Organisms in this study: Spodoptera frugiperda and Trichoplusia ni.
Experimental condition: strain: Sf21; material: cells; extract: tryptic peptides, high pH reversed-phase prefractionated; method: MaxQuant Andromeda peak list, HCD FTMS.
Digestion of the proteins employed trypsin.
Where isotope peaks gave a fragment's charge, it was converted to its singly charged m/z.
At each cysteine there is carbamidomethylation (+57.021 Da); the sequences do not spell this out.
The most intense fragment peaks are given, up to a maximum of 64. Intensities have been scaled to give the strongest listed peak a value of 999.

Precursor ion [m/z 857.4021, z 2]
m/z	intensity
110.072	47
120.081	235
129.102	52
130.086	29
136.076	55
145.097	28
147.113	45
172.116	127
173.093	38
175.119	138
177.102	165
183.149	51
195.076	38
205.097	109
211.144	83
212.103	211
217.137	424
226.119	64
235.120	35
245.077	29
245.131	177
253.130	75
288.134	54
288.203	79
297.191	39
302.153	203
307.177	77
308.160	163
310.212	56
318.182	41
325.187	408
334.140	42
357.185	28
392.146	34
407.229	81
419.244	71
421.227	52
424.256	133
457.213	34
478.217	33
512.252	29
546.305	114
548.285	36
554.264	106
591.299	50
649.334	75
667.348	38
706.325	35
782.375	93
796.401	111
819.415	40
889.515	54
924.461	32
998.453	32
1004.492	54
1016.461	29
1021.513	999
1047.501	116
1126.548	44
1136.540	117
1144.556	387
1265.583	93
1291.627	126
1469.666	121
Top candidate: MLGFEDPQFTELMR, secure
PTMs: none | Elemental formula: C76H116N18O23S2 | Theoretical neutral mass: 1712.7902 Da | Cleavages seen: 11 of 13 | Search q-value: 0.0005 | Taxon: Spodoptera frugiperda | Measured neutral mass: 1712.790 Da | Cleavage: one end was not made by the enzyme | Order not fixed by the main ion series: M1-L2, L12-M13
Annotated peaks: 120.081 = immonium F; 175.119 = y1+; 177.102 = internal GF-CO; 205.097 = internal GF; 217.137 = a2+; 226.119 = internal PQ; 245.077 = internal ED; 245.131 = b2+; 302.153 = b3+; 318.182 = internal LGF; 334.140 = internal GFE; 392.146 = internal FED; 419.244 = y3+; 548.285 = y4+; 649.334 = y5+; 796.401 = y6+; 924.461 = y7+; 1004.492 = y8-NH3+; 1021.513 = y8+; 1136.540 = y9+; 1265.583 = y10+; 1469.666 = y12+